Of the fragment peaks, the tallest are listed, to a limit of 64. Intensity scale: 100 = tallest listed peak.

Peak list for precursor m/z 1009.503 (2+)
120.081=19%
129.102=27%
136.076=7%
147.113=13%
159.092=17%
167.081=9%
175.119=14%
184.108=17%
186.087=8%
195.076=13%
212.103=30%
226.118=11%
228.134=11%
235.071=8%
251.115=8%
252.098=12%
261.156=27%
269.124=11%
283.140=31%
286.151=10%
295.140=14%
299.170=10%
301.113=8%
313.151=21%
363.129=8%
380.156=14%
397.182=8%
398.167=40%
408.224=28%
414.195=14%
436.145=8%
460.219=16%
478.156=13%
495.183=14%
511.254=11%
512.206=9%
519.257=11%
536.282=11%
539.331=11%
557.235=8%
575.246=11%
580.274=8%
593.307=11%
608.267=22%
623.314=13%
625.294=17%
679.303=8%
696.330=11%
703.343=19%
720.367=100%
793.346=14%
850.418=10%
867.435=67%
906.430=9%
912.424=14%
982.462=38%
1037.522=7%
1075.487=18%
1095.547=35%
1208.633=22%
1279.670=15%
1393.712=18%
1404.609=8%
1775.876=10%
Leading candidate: NPGQDLNALLDFPSQFNK
Chance of being right: 0.99
Monoisotopic mass: 2016.9905 Da | Bonds covered: 16 of 17 | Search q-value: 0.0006 | Observed mass: 2016.991 Da
Peak annotations:
120.081=19% [imm F]
129.102=27% [y(1)-H2O]
136.076=7% [?]
147.113=13% [y(1)]
159.092=17% [?]
167.081=9% [?]
175.119=14% [?]
184.108=17% [a(2)]
186.087=8% [int GQ]
195.076=13% [b(2)-NH3]
212.103=30% [b(2)]
226.118=11% [?]
228.134=11% [int LN]
235.071=8% [?]
251.115=8% [b(3)-H2O]
252.098=12% [b(3)-NH3]
261.156=27% [y(2)]
269.124=11% [b(3)]
283.140=31% [int PGQ]
286.151=10% [?]
295.140=14% [int PSQ-H2O]
299.170=10% [int LNA]
301.113=8% [int GQD]
313.151=21% [int PSQ]
363.129=8% [?]
380.156=14% [b(4)-NH3]
397.182=8% [b(4)]
398.167=40% [int PGQD]
408.224=28% [y(3)]
414.195=14% [int GQDL]
436.145=8% [?]
460.219=16% [int FPSQ]
478.156=13% [?]
495.183=14% [b(5)-NH3]
511.254=11% [int PGQDL]
512.206=9% [b(5)]
519.257=11% [y(4)-NH3]
536.282=11% [y(4)]
539.331=11% [?]
557.235=8% [?]
575.246=11% [?]
580.274=8% [?]
593.307=11% [?]
608.267=22% [b(6)-NH3]
623.314=13% [y(5)]
625.294=17% [b(6)]
679.303=8% [?]
696.330=11% [?]
703.343=19% [y(6)-NH3]
720.367=100% [y(6)]
793.346=14% [b(8)-NH3]
850.418=10% [?]
867.435=67% [y(7)]
906.430=9% [b(9)-NH3]
912.424=14% [?]
982.462=38% [y(8)]
1037.522=7% [?]
1075.487=18% [?]
1095.547=35% [y(9)]
1208.633=22% [y(10)]
1279.670=15% [y(11)]
1393.712=18% [y(12)]
1404.609=8% [?]
1775.876=10% [?]

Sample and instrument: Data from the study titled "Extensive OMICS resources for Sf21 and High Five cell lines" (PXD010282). Species listed for the study: Spodoptera frugiperda and Trichoplusia ni. Experimental condition: strain: Sf21; material: cells; extract: tryptic peptides, high pH reversed-phase prefractionated; method: MaxQuant Andromeda peak list, HCD FTMS. Protein cleavage by trypsin. The peak lists were processed by MaxQuant, which moves fragments of known charge to their 1+ m/z.